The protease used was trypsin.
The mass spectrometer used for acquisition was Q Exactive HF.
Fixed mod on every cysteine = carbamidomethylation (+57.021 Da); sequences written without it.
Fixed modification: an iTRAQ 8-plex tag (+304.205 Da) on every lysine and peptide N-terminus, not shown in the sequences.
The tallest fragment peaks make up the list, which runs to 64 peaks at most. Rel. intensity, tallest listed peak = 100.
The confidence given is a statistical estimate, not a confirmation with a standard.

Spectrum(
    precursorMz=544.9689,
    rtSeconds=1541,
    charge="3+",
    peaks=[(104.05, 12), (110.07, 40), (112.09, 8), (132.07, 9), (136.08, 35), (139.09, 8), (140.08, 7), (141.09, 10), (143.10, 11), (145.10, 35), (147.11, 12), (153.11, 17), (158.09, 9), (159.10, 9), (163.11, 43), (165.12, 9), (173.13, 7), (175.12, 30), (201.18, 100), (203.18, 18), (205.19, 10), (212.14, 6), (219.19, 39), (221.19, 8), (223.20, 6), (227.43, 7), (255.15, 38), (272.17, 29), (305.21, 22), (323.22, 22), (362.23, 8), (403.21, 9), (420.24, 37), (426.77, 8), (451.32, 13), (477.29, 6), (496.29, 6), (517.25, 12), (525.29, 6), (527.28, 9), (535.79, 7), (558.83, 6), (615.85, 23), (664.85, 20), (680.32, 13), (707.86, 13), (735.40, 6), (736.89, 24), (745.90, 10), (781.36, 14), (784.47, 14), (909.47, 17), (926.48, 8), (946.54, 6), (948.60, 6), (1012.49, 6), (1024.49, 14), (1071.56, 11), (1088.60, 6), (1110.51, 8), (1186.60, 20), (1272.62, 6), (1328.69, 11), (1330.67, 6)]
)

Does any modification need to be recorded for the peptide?
Yes. Modification(s): oxidation on M6.

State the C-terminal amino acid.
Arginine, i.e. R.

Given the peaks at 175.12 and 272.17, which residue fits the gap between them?
Gap of 97.05 observed, consistent with residue mass 97.05 for proline (P).

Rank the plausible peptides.
DKTFNM(+15.99)PR 0.98

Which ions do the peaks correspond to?
175.12 = y1, 272.17 = y2, 680.32 = y5, 781.36 = y6, 420.24 = b1, 426.77 = b2^2, 477.29 = b3^2, 158.09 = y1-NH3, 255.15 = y2-NH3, 104.05 = immonium M, 112.09 = immonium R-NH3

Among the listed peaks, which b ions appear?
b1, b2 and b3.

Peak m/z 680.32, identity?
m/z 680.32 corresponds to y5, i.e. the last 5 residues (FNMPR), charge 1+.